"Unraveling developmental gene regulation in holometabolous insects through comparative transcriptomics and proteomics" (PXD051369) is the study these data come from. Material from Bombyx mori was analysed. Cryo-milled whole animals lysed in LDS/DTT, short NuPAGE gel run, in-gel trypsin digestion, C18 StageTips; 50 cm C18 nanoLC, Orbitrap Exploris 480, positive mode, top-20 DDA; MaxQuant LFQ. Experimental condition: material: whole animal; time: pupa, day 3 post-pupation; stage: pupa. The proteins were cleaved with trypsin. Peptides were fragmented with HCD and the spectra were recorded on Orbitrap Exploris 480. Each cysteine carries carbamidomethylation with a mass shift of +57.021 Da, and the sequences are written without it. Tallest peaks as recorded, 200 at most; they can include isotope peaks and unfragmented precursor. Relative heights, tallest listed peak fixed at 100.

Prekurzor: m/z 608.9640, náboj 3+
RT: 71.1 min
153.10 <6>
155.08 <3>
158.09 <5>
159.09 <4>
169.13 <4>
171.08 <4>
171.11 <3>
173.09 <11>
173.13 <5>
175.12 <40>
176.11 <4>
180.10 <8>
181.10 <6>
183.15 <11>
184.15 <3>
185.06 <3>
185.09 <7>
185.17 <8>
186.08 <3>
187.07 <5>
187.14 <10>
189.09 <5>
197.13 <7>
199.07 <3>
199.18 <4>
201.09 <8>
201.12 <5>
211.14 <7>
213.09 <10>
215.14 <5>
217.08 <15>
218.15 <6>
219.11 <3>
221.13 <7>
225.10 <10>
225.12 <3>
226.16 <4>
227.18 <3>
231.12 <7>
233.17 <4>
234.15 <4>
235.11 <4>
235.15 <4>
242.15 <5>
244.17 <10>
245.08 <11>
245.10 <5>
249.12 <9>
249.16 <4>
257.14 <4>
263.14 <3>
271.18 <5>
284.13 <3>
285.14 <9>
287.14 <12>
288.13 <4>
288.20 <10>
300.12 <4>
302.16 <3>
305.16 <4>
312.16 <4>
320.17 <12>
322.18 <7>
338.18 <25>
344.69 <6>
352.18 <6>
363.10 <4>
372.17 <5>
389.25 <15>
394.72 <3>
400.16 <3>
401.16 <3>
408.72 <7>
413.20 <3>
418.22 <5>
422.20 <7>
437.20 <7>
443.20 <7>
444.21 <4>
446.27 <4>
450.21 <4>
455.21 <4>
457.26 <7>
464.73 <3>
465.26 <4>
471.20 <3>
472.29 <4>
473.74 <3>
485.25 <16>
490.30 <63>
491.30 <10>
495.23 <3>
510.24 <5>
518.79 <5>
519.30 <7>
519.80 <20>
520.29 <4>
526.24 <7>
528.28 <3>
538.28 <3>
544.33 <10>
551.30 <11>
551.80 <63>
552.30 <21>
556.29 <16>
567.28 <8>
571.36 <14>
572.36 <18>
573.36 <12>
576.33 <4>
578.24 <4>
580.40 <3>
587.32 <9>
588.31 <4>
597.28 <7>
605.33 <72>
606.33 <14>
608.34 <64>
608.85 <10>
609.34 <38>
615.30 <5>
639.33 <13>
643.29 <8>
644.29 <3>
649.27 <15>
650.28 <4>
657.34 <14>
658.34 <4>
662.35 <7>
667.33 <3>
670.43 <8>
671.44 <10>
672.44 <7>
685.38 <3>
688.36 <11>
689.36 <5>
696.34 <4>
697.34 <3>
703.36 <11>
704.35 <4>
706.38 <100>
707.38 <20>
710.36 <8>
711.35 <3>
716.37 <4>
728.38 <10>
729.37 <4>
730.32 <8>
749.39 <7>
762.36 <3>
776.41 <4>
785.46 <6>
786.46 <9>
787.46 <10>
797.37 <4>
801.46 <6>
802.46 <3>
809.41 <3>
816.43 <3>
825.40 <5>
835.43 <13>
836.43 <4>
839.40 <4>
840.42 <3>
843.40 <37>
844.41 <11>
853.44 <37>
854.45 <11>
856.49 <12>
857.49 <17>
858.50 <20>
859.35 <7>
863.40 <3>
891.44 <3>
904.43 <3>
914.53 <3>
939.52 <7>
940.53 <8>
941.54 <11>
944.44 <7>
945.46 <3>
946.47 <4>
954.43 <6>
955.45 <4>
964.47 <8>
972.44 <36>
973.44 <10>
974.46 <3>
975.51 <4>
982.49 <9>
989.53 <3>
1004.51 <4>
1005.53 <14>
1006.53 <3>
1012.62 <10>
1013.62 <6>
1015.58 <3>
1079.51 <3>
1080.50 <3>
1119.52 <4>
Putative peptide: ISHFATADEFTDTTIR
Conf.: near certain, 99%
Molecular formula: C80H121N21O28 | Monoisotopic mass: 1823.8690 Da | Error: +0.6 ppm | Cleavages seen: 14 of 15
Peak labels: {"155.08": "int. AT-H2O", "158.09": "y1-NH3", "173.09": "int. AT", "173.13": "a2", "175.12": "y1", "187.07": "int. AD", "187.14": "int. TI-CO", "189.09": "int. TD-CO", "197.13": "int. TI-H2O", "199.07": "int. TD-H2O", "201.12": "b2", "215.14": "int. TI", "217.08": "int. TD", "219.11": "int. FA", "221.13": "int. FT-CO", "225.10": "int. SH", "231.12": "int. FT-H2O", "245.08": "int. DE", "249.12": "int. FT", "257.14": "int. HF-CO", "271.18": "y2-NH3", "285.14": "int. HF", "288.20": "y2", "320.17": "b3-H2O", "338.18": "b3", "344.69": "y6-H2O²⁺", "372.17": "int. SHF", "389.25": "y3", "413.20": "b8-H2O²⁺", "418.22": "y7-H2O²⁺", "422.20": "b8²⁺", "443.20": "int. SHFA", "457.26": "a4", "472.29": "y4-H2O", "485.25": "b4", "490.30": "y4", "491.30": "y4 isotope", "538.28": "b5-H2O", "556.29": "b5", "587.32": "y5-H2O", "605.33": "y5", "606.33": "y5 isotope", "639.33": "b6-H2O", "657.34": "b6", "658.34": "b6 isotope", "688.36": "y6-H2O", "689.36": "y6-H2O isotope", "706.38": "y6", "707.38": "y6 isotope", "710.36": "b7-H2O", "728.38": "b7", "825.40": "b8-H2O", "835.43": "y7-H2O", "836.43": "y7-H2O isotope", "843.40": "b8", "844.41": "b8 isotope", "853.44": "y7", "854.45": "y7 isotope", "954.43": "b9-H2O", "964.47": "y8-H2O", "972.44": "b9", "973.44": "b9 isotope", "982.49": "y8", "1079.51": "y9-H2O", "1119.52": "b10"}